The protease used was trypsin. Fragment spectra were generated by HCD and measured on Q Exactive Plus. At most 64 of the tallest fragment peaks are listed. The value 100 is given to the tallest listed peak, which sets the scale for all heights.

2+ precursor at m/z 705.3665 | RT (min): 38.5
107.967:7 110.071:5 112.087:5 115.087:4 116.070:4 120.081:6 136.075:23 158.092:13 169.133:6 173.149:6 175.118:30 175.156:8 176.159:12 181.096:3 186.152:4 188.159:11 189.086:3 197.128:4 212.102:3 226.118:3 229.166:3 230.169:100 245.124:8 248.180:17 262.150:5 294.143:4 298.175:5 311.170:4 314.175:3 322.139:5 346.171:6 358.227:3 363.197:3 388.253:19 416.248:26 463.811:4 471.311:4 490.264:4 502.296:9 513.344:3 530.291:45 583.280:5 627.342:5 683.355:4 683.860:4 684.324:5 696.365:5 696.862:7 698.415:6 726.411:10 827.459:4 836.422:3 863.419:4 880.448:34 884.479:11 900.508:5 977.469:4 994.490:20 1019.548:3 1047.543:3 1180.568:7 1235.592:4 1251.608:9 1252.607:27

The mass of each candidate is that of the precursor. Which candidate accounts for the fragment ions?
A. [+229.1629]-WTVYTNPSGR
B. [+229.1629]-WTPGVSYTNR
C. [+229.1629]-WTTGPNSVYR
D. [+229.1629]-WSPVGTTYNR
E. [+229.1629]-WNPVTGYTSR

E: [+229.1629]-WNPVTGYTSR. Matched fragment ions of the b and y series: 3 for A, 3 for B, 3 for C, 3 for D and 14 for E.

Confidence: 99%
Fragment assignments: 112.087 imm. R-NH3; 136.075 imm. Y; 158.092 y1-NH3; 169.133 internal-PV-CO; 175.118 y1; 189.086 internal-TS; 197.128 internal-PV; 212.102 internal-NP; 230.169 tag ion; 245.124 y2-NH3; 262.150 y2; 298.175 internal-PVT; 311.170 internal-NPV; 322.139 internal-TGY; 346.171 y3-NH3; 363.197 y3; 388.253 a1; 416.248 b1; 502.296 a2; 530.291 b2; 583.280 y5; 627.342 b3; 684.324 y6; 696.365 p-H2O^2+; 696.862 p-NH3^2+; 698.415 a4; 726.411 b4; 827.459 b5; 863.419 y8-NH3; 880.448 y8; 884.479 b6; 977.469 y9-NH3; 994.490 y9; 1019.548 a7; 1047.543 b7